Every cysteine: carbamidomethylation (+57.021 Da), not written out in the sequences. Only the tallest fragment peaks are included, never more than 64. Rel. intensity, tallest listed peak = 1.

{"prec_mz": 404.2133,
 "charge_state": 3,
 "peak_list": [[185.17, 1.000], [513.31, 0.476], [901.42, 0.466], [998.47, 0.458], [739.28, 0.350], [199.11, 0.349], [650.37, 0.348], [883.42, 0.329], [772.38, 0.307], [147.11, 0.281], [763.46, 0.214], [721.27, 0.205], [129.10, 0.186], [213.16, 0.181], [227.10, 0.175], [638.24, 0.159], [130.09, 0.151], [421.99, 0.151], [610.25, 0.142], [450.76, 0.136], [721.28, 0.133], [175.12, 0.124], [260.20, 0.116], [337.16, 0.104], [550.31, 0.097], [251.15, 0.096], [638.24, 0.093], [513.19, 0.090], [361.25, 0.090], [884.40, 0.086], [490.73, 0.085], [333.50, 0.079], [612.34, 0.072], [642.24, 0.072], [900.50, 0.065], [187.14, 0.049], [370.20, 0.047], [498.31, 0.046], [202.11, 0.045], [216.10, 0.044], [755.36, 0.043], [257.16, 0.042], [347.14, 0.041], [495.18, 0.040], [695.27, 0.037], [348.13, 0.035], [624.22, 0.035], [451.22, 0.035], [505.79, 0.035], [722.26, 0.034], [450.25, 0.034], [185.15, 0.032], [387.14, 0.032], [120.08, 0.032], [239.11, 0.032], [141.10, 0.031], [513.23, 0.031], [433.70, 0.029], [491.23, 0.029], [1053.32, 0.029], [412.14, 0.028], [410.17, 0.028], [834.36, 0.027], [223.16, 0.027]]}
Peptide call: VIPECNHTIK
Estimated probability: 99%
Next best: nothing close
Modified residues: only the fixed ones; Formula: C52H87N15O16S; Monoisotopic mass: 1209.6176 Da; Precursor error: +0.4 ppm; Explained intensity: 61%; Bond coverage: 8 of 9; Protein: NFX1-type zinc finger-containing protein 1-like (LOC113498514, A0A7E5W1E6); Position in protein: 1445-1454; Precursor neutral mass: 1209.618 Da
Fragment assignments: y(1) at 147.11; y(2) at 260.20; y(3) at 361.25; y(4) at 498.31; y(5) at 612.34; y(6) at 772.38; y(7) at 901.42; y(7)²⁺ at 451.22; y(8) at 998.47; y(8)³⁺ at 333.50; b(2) at 213.16; y(1)-H2O at 129.10; y(1)-NH3 at 130.09; y(6)-NH3 at 755.36; y(7)-H2O at 883.42; y(7)-NH3 at 884.40; y(8)-H2O²⁺ at 490.73; y(8)-NH3²⁺ at 491.23; a(2) at 185.17; internal PE-CO at 199.11; internal PE at 227.10; internal HT at 239.11; internal CNH at 412.14; internal CNHT at 513.19; internal PECNH at 638.24; internal PECNHT at 739.28

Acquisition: The study covers Spodoptera frugiperda and Trichoplusia ni. Sample conditions: strain: High Five; material: cells; extract: tryptic peptides, high pH reversed-phase prefractionated; method: MaxQuant Andromeda peak list, HCD FTMS. The peptides result from digestion with trypsin. These are deconvoluted peaks, so an ion of higher charge, the precursor included, can appear at its 1+ m/z.